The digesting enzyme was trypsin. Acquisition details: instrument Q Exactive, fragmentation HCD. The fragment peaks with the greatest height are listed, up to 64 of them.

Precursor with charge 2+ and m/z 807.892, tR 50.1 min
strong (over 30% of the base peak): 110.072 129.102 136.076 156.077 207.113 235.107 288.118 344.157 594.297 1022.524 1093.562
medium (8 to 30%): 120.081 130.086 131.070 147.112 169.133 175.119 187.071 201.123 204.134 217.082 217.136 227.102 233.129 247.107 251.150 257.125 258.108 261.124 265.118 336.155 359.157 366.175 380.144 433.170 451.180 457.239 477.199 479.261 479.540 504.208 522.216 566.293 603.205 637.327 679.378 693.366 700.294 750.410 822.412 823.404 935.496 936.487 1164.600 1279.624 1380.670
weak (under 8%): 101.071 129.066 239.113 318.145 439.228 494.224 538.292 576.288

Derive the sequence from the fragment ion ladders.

Since the precursor at m/z 807.892 has charge 2+, its neutral mass is 1613.769 Da.

Stepping through the y ions from the C-terminus, beginning from water plus a proton (19.018):
y1 156.077: +137.059 = H
y2 257.125: +101.048 = T
y3 344.157: +87.032 = S
y4 457.239: +113.082 = L/I
y5 594.297: +137.058 = H
y6 693.366: +99.069 = V
y7 822.412: +129.046 = E
y8 935.496: +113.084 = L/I
y9 1022.524: +87.028 = S
y10 1093.562: +71.038 = A
y11 1164.600: +71.038 = A
y12 1279.624: +115.024 = D
y13 1380.670: +101.046 = T
Last y ion to MH+: 234.11 = a gap that fits A + Y, or F + S, or H + P (order open)

b ladder as read from the N-terminus, with a proton (1.007) as the base:
b2 235.107: +234.100 = a gap that fits A + Y, or F + S, or H + P (order open)
b3 336.155: +101.048 = T
b4 451.180: +115.025 = D
b5 522.216: +71.036 = A

These steps get as far as <gap 234.100>TDAASLEVHLSTH, leaving the gaps open. Leu and Ile weigh the same, so both are written L.

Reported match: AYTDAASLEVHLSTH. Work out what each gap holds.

- AY: calculated 234.100, observed 234.100
Its calculated mass is 1613.769 Da, and the precursor gives 1613.769.

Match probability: 0.99
Peak assignments:
156.077,y1
257.125,y2
344.157,y3
457.239,y4
594.297,y5
693.366,y6
822.412,y7
935.496,y8
1022.524,y9
1093.562,y10
1164.600,y11
1279.624,y12
1380.670,y13
235.107,b2
336.155,b3
451.180,b4
522.216,b5
239.113,y2-H2O
439.228,y4-H2O
576.288,y5-H2O
318.145,b3-H2O
433.170,b4-H2O
504.208,b5-H2O
207.113,a2
494.224,a5
187.071,internal DA
201.123,internal SL
217.082,internal TD
247.107,internal YT-H2O
251.150,internal HL
258.108,internal DAA
265.118,internal YT
288.118,internal TDA
359.157,internal TDAA
366.175,internal EVH
380.144,internal YTD
479.261,internal LEVH
110.072,Imm-H
136.076,Imm-Y